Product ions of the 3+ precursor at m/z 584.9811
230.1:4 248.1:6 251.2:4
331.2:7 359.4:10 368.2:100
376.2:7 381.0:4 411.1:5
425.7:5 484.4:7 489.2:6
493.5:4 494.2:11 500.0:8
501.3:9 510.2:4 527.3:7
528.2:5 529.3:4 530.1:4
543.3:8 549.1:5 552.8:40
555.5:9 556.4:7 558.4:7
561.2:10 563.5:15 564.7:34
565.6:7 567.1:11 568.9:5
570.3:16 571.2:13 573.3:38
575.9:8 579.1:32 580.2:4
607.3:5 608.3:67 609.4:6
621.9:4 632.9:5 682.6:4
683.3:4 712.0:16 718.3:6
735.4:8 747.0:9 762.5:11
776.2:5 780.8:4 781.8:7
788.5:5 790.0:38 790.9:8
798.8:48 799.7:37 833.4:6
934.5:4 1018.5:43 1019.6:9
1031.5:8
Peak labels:
ion	m/z
y(4)	501.3
y(6) +FS	735.4
y(6)++	368.2
y(7)++ +D	425.7
y(10)++ +PPT	573.3
b(2) +(+229.16)-TY	494.2
b(3) +N	608.3
b(7)	1018.5
b(12)++	790.0
y(5)-H2O	570.3
y(6)-H2O++	359.4
y(9)-NH3	1031.5
y(12)++ or b(11)++	712.0
p-H2O+++	579.1
b(3) isotope	609.4
b(7) isotope	1019.6
First choice: (+229.16)-TYNPPTDFSGLRR, 99%
Chemical formula: C75[13C]4H122N21[15N]O23
Calculated monoisotopic mass: 1751.9158 Da
Precursor error: +3.2 ppm
Matched intensity: 49%
Bonds covered: 6 of 12
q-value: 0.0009
Residues whose order the peaks leave open: T1-Y2, P4-T6, F8-S9, G10-R12

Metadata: The sample material stems from Homo sapiens. Digestion was done with trypsin. Spectra from Orbitrap Fusion Lumos, fragmentation method CID. Fragment m/z values are accurate only to about 0.5.